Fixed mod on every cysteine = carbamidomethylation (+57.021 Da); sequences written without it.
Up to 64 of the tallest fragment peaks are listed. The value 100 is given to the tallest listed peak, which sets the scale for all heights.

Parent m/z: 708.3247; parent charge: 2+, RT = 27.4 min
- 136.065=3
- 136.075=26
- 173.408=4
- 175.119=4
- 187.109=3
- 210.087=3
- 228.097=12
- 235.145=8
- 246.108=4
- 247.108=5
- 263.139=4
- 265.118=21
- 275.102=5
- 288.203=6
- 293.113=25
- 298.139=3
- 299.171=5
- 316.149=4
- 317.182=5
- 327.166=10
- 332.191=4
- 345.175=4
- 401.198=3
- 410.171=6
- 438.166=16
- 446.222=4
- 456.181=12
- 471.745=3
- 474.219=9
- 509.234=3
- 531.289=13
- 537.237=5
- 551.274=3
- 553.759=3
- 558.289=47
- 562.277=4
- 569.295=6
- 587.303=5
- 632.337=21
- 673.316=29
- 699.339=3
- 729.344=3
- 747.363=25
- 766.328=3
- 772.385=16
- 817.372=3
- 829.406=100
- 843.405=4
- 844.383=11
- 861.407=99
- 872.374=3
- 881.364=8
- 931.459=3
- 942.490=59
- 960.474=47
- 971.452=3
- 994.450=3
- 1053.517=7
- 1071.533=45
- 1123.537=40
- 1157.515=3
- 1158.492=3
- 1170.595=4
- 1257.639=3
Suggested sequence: EYYVNDTGGQ(deam)IR (confidence 0.95)
Mass error: -1.1 ppm
Cleavages seen: 8 of 11
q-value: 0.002
From protein: Arginine--tRNA ligase (argS, A0A0D8FYN6)
Protein positions: 164-175
Protein's organism: Ferrimicrobium acidiphilum
Stretches of unproven order: E1-Y2, G8-Q10
Assigned peaks: 175.119 is y1, 288.203 is y2, 531.289 is y5, 632.337 is y6, 747.363 is y7, 861.407 is y8, 960.474 is y9, 1123.537 is y10, 562.277 is y10^2, 293.113 is b2, 456.181 is b3, 844.383 is y8-NH3, 553.759 is y10-NH3^2, 275.102 is b2-H2O, 438.166 is b3-H2O, 537.237 is b4-H2O, 265.118 is a2, 235.145 is internal YV-CO, 263.139 is internal YV, 136.075 is imm. Y

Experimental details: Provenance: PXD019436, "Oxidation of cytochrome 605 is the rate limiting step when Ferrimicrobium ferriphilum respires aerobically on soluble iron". Source organism: Ferrimicrobium acidiphilum DSM 19497. Proteins were proteolysed with trypsin. Peptides were fragmented with HCD and the spectra were recorded on Orbitrap Fusion.